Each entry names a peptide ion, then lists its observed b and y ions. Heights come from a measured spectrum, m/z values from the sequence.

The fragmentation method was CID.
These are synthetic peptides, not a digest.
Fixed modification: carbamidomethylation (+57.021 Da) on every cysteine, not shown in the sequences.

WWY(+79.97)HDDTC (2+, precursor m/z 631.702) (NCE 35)
179.048:14.0 "y1" | 280.096:28.0 "y2" | 373.166:30.0 "b2" | 377.131:7.0 "b4^2" | 434.644:10.0 "b5^2" |
445.623:2.0 "y6^2" | 492.158:27.0 "b6^2" | 510.150:53.0 "y4" | 538.663:34.0 "y7^2" | 542.682:30.0 "b7^2" |
616.196:55.0 "b3" | 647.209:5.0 "y5" | 753.254:9.0 "b4" | 868.281:20.0 "b5" | 890.239:97.0 "y6" |
983.308:47.0 "b6" | 1076.318:32.0 "y7" | 1084.356:100.0 "b7"

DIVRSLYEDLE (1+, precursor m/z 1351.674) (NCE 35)
484.288:2.0 "b4" | 847.467:2.0 "b7" | 976.510:25.0 "b8" | 1024.495:1.0 "y8" | 1091.537:100.0 "b9" |
1123.563:2.0 "y9" | 1204.621:7.0 "b10" | 1236.647:36.0 "y10"

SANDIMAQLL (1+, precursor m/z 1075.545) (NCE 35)
444.282:3.0 "y4" | 501.230:3.0 "b5" | 575.322:6.0 "y5" | 632.271:7.0 "b6" | 688.406:6.0 "y6" |
703.308:13.0 "b7" | 803.433:2.0 "y7" | 831.367:28.0 "b8" | 917.476:2.0 "y8" | 944.451:100.0 "b9" |
988.513:1.0 "y9"

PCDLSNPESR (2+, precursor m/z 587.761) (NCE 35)
175.119:2.0 "y1" | 258.091:25.0 "b2" | 262.151:24.0 "y2" | 301.648:2.0 "y5^2" | 373.118:42.0 "b3" |
391.194:3.0 "y3" | 459.220:4.0 "y8^2" | 486.202:31.0 "b4" | 488.246:72.0 "y4" | 539.235:25.0 "y9^2" |
573.234:14.0 "b5" | 602.289:31.0 "y5" | 687.277:22.0 "b6" | 689.321:75.0 "y6" | 802.405:39.0 "y7" |
913.372:14.0 "b8" | 917.432:100.0 "y8" | 1000.404:2.0 "b9" | 1077.463:27.0 "y9"

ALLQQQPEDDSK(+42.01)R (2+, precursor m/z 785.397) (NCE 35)
298.213:2.0 "b3" | 345.224:1.0 "y2" | 396.180:1.0 "y6^2" | 426.271:4.0 "b4" | 432.257:5.0 "y3" |
547.283:7.0 "y4" | 554.330:9.0 "b5" | 572.765:2.0 "y9^2" | 636.794:7.0 "y10^2" | 662.310:5.0 "y5" |
682.388:31.0 "b6" | 693.336:19.0 "y11^2" | 888.406:100.0 "y7" | 908.484:2.0 "b8" | 1016.464:20.0 "y8" |
1023.511:3.0 "b9" | 1138.537:3.0 "b10" | 1144.523:14.0 "y9" | 1272.582:3.0 "y10" | 1395.675:3.0 "b12"

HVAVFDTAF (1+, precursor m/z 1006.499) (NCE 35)
308.172:3.0 "b3" | 407.240:10.0 "b4" | 554.309:13.0 "b5" | 600.266:2.0 "y5" | 669.336:22.0 "b6" |
699.335:2.0 "y6" | 770.372:29.0 "y7" | 841.420:100.0 "b8" | 869.440:2.0 "y8"

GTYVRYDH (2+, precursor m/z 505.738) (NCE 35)
156.077:17.6 "y1" | 159.076:2.2 "b2" | 271.104:4.4 "y2" | 322.140:4.4 "b3" | 345.172:5.5 "y5^2" |
421.208:3.3 "b4" | 426.704:91.2 "y6^2" | 428.203:28.6 "b7^2" | 434.167:11.0 "y3" | 477.227:14.3 "y7^2" |
577.309:12.1 "b5" | 590.268:26.4 "y4" | 689.337:30.8 "y5" | 740.373:12.1 "b6" | 852.400:28.6 "y6" |
855.400:100.0 "b7"

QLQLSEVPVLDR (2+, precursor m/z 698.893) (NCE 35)
242.150:5.0 "b2" | 290.146:3.0 "y2" | 370.208:10.0 "b3" | 403.230:6.0 "y3" | 483.293:7.0 "b4" |
502.298:2.0 "y4" | 570.325:5.0 "b5" | 578.322:6.0 "y10^2" | 599.351:100.0 "y5" | 634.864:1.0 "y11^2" |
798.436:19.0 "b7" | 827.462:29.0 "y7" | 914.494:53.0 "y8" | 994.557:1.0 "b9" | 1027.578:24.0 "y9" |
1107.641:2.0 "b10" | 1155.637:14.0 "y10" | 1222.668:1.0 "b11"

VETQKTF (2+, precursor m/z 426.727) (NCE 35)
166.086:9.0 "y1" | 229.118:49.0 "b2" | 267.134:4.0 "y2" | 312.671:3.0 "y5^2" | 330.166:5.0 "b3" |
344.187:2.0 "b6^2" | 377.193:2.0 "y6^2" | 395.229:7.0 "y3" | 458.225:1.0 "b4" | 523.287:7.0 "y4" |
586.320:4.0 "b5" | 624.335:100.0 "y5" | 687.367:14.0 "b6" | 753.378:5.0 "y6"